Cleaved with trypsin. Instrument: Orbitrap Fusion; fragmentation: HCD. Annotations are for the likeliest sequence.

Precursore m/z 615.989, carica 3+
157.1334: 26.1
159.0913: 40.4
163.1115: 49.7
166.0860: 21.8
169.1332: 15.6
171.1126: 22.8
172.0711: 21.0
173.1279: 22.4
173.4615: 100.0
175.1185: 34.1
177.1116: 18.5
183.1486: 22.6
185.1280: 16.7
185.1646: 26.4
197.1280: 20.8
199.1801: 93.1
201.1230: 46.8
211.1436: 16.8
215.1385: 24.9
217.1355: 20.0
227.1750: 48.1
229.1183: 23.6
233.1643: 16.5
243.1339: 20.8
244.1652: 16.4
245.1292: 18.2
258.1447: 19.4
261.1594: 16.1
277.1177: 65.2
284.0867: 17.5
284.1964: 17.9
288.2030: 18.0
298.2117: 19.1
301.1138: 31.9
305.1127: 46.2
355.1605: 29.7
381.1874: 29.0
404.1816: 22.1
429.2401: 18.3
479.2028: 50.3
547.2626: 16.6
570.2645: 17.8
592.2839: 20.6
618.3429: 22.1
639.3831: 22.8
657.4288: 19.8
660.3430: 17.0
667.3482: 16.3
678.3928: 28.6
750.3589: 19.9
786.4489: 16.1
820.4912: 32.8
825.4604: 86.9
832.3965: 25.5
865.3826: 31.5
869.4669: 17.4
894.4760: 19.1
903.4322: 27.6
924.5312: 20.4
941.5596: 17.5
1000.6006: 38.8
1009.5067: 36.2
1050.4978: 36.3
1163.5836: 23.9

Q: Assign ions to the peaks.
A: 172.0711: b2+, 175.1185: y1+, 277.1177: y4-NH3++, 284.0867: b3-NH3+, 301.1138: b3+, 570.2645: y4+, 667.3482: y11++, 832.3965: y6+, 903.4322: y7+, 1050.4978: y8+, 1163.5836: y9+

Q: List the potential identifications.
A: GNEVIGILFAYVHEER
Estimated confidence: 99%
Close rivals: none found

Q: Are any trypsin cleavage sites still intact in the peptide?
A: There are none.